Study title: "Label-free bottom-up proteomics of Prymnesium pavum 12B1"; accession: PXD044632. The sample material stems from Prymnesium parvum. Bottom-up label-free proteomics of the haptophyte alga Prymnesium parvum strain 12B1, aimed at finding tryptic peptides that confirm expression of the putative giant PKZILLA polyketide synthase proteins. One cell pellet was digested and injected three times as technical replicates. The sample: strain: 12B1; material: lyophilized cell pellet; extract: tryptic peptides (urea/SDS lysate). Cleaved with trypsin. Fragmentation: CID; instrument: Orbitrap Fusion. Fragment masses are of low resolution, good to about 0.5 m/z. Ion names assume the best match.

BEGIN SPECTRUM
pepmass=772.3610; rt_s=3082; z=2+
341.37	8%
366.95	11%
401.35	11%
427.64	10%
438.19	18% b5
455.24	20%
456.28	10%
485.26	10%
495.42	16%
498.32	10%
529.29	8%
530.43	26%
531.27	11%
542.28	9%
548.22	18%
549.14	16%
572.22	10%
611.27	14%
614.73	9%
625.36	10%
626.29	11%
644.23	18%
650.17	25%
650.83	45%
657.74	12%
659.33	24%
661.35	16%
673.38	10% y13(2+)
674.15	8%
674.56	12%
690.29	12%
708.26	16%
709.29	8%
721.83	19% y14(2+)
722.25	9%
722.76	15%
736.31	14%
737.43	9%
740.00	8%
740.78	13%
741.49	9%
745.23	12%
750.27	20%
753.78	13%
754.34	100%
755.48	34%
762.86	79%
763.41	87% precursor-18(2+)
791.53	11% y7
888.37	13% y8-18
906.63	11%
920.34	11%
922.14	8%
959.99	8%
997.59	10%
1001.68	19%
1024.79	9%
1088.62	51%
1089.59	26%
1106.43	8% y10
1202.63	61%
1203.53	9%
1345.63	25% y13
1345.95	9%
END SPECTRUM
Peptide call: TPPAASLDADDSVER (90%)
Modifications: none
Theoretical neutral mass: 1542.7162 Da
Precursor mass error: -5.7 ppm
Matched intensity: 16%
Bonds covered: 4 of 14
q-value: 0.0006
From protein: Uncharacterized protein (AB1Y20_008639, A0AB34ITZ1)
Position in protein: 63-77
Taxon: Prymnesium parvum
Measured neutral mass: 1542.707 Da
Order taken from the database: P3-A5, S6-D8, A9-R15